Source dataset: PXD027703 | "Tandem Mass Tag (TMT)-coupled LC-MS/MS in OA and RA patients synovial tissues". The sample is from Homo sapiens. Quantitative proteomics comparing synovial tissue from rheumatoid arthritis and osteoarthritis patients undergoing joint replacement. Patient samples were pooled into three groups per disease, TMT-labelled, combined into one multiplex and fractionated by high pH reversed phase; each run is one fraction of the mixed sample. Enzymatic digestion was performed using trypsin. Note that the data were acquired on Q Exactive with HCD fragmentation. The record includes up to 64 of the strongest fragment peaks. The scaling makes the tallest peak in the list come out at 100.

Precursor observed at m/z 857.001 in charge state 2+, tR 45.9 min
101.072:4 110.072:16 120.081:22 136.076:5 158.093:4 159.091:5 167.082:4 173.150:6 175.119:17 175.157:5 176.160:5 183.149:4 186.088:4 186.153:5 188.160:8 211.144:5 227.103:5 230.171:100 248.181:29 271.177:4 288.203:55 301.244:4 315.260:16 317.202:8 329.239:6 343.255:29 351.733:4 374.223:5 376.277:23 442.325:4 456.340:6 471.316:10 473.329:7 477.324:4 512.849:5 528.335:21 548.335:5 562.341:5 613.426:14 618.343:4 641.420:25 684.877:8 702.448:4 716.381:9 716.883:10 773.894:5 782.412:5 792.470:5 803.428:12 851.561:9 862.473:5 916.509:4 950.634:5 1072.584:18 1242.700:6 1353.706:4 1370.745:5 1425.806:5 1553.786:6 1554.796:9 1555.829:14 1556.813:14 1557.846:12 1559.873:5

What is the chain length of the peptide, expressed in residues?
14 residues.

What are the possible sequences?
(tmt)-LQGLPIVAGTMDIR
Reliability: 99%

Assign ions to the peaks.
immonium Q at 101.072, y1-NH3 at 158.093, y1 at 175.119, whole tag at 230.171, y2-NH3 at 271.177, y2 at 288.203, a1 at 315.260, b1 at 343.255, b2 at 471.316, b3 at 528.335, a4 at 613.426, b4 at 641.420, b6 at 851.561, b7 at 950.634, y10 at 1072.584, y12 at 1242.700, y13-NH3 at 1353.706, y13 at 1370.745, b12 at 1425.806

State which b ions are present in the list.
b1, b2, b3, b4, b6, b7 and b12.